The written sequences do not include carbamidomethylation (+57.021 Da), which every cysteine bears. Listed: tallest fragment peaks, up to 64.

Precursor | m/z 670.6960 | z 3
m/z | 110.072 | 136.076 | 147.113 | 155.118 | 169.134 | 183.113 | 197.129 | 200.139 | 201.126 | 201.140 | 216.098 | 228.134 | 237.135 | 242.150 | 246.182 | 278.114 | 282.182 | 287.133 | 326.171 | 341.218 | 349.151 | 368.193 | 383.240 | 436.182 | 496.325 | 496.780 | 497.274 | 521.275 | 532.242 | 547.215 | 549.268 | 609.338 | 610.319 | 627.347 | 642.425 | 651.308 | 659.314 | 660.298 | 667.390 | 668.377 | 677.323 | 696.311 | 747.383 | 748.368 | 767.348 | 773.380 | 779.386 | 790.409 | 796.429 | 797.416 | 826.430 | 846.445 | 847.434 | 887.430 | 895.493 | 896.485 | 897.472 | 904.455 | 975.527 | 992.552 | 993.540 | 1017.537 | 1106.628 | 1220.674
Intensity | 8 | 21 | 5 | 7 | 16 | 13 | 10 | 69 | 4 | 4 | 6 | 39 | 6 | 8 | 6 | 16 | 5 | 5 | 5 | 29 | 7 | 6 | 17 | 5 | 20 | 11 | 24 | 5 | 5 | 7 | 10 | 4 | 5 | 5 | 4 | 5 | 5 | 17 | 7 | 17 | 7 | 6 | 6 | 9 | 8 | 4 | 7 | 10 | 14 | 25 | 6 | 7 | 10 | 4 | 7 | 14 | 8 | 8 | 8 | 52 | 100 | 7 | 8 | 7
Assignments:
y1 147.113
y2 246.182
y3 383.240
y4 496.325
y6 668.377
y7 797.416
y8 896.485
y9 993.540
y9++ 497.274
y10 1106.628
y11 1220.674
b2 228.134
b3 341.218
b6 627.347
b7 790.409
b8 904.455
b9 1017.537
y9-H2O 975.527
y15-H2O++ 826.430
b6-H2O 609.338
b6-NH3 610.319
b7-NH3 773.380
b8-NH3 887.430
a2 200.139
PV-CO internal 169.134
PV internal 197.129
QS internal 216.098
HV internal 237.135
IQ internal 242.150
YN internal 278.114
QSA internal 287.133
PVE internal 326.171
AYN internal 349.151
SAYN internal 436.182
immonium H 110.072
immonium Y 136.076
Hits:
* NLIQSAYNLPVEGN(+0.98)IHVK (confidence 99%)
Calculated mass: 2009.0582 Da; Precursor error: +4.0 ppm; Matched intensity: 69%; Bond coverage: 13 of 17; From protein: Gastrin-releasing peptide receptor (GRPR, P30550); Position in protein: 236-253; Stretches of unproven order: N1-L2, Q4-A6, G13-N14

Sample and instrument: Organism of origin: Homo sapiens. Proteolytic enzyme: trypsin. Fragmented by HCD.